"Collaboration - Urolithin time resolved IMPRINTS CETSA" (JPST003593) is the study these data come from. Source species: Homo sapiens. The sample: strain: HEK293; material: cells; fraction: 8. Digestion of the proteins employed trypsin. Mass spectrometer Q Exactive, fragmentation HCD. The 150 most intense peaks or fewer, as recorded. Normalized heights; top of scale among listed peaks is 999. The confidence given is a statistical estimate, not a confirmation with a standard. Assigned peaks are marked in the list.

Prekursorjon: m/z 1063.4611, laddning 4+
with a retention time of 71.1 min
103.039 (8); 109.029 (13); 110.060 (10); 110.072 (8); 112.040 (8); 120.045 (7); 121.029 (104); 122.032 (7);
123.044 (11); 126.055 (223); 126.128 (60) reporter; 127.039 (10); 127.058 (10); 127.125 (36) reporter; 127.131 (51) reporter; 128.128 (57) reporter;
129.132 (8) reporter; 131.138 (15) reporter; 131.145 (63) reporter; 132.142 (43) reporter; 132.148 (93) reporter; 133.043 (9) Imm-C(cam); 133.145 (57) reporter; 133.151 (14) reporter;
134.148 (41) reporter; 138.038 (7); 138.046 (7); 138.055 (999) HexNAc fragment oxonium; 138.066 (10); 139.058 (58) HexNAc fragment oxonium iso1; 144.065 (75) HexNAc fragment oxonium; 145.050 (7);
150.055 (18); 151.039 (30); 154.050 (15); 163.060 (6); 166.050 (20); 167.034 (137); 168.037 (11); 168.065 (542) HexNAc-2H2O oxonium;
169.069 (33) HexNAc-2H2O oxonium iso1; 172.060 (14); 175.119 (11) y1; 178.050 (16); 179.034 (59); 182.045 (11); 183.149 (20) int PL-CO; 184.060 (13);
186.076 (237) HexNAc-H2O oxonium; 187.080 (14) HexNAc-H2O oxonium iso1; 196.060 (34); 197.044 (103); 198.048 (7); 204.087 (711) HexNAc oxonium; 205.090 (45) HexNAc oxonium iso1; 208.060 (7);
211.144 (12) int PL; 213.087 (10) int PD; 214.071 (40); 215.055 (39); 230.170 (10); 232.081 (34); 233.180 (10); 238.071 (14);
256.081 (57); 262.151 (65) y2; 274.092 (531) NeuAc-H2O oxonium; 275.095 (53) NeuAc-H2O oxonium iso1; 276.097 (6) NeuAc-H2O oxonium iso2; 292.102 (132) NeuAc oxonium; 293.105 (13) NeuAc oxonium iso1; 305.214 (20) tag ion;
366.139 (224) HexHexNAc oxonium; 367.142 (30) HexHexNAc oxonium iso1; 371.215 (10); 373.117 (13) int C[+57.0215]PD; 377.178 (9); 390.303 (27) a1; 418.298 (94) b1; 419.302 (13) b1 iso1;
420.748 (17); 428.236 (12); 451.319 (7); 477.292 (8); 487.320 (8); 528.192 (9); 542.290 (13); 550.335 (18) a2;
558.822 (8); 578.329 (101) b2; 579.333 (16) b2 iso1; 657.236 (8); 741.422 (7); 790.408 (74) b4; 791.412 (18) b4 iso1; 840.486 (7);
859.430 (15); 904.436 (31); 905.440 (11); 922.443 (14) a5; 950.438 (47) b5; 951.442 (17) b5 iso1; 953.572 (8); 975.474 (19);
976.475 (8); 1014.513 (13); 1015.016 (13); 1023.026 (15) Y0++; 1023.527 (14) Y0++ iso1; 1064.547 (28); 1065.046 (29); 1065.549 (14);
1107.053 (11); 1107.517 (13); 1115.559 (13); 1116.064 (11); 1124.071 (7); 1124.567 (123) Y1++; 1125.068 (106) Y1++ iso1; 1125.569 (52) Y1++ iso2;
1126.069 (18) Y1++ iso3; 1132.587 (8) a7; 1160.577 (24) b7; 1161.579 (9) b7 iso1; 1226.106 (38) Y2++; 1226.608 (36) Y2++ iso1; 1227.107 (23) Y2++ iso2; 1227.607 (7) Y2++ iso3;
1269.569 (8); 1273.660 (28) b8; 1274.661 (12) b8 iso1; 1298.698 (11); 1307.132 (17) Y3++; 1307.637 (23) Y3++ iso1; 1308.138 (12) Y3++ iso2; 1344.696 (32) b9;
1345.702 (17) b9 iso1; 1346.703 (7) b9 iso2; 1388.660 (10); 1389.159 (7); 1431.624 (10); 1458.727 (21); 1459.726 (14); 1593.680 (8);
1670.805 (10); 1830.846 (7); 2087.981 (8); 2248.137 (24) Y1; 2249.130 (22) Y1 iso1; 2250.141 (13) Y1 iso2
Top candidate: [+304.2071]-LC[+57.0215]PDC[+57.0215]PLLAPLN[+2204.7724]DSR with an M+1 precursor
Confidence: highly likely
PTMs: a TMTpro tag on the N-terminus, carbamidomethylation on C2, carbamidomethylation on C5 and an N-glycan of composition HexNAc4Hex5NeuAc2 on N12; Calculated monoisotopic mass: 4248.8131 Da; From protein: Alpha-2-HS-glycoprotein (AHSG, P12763); Location: 145-159; Measured neutral mass: 4249.815 Da (M+1 peak); Order taken from the database: P3-D4, P6-L7, P10-D13